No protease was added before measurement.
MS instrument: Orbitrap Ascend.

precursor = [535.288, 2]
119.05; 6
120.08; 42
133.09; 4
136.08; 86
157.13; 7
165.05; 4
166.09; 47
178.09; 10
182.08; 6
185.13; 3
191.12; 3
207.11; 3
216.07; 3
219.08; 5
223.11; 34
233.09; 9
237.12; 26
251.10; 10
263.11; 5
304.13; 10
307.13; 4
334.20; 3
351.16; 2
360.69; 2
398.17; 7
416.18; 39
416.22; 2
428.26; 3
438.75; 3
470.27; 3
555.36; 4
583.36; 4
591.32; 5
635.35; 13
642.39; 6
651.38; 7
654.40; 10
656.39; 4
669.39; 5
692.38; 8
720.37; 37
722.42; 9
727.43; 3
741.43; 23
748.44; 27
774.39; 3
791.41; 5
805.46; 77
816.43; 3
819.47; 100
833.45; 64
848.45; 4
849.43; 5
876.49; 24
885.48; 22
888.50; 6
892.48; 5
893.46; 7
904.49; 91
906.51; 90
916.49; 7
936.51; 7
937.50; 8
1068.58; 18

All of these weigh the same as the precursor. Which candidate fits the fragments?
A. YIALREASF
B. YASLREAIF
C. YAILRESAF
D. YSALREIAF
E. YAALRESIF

D, YSALREIAF. Matched b and y ions stand at 3 for A, 9 for B, 5 for C, 12 for D and 4 for E.

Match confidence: confident, 99%
Peak identities: 120.08: Imm-F | 136.08: Imm-Y | 157.13: AL-28 internal | 166.09: y1 | 185.13: AL internal | 223.11: a2 | 233.09: b2-18 | 237.12: y2 | 251.10: b2 | 304.13: b3-18 | 360.69: b6^2 | 428.26: SALR internal | 470.27: ALRE internal | 591.32: b5 | 635.35: y5 | 692.38: a6 | 720.37: b6 | 748.44: y6 | 805.46: a7 | 816.43: b7-17 | 819.47: y7 | 833.45: b7 | 876.49: a8 | 888.50: y8-18 | 904.49: b8 | 906.51: y8